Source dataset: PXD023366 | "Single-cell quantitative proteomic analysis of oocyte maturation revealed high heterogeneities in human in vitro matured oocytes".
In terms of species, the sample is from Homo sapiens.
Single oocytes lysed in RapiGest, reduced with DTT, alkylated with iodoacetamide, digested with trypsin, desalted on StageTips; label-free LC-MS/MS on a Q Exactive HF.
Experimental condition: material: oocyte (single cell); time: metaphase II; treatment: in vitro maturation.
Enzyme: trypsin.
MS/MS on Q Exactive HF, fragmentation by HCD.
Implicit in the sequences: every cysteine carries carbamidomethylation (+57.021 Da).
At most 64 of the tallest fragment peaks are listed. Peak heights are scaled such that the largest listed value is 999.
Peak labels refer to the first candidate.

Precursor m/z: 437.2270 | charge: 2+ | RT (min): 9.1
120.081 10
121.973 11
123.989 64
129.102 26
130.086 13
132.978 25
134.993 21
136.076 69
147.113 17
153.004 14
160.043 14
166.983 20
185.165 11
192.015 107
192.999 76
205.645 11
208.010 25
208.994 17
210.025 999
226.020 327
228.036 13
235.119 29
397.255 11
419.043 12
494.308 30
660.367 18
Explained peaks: 147.113 y1 +K, 397.255 y3 +HI, 494.308 y4 +P, 129.102 y1-H2O, 130.086 y1-NH3, 136.076 immonium Y
Proposed peptides:
* ESYPHIK [90%]
Mods: none | Molecular formula: C40H60N10O12 | Calculated mass: 872.4392 Da | Mass error: +0.3 ppm | Intensity explained: 8% | Species: Homo sapiens | Observed mass: 872.439 Da | Order taken from the database: E1-Y3, H5-I6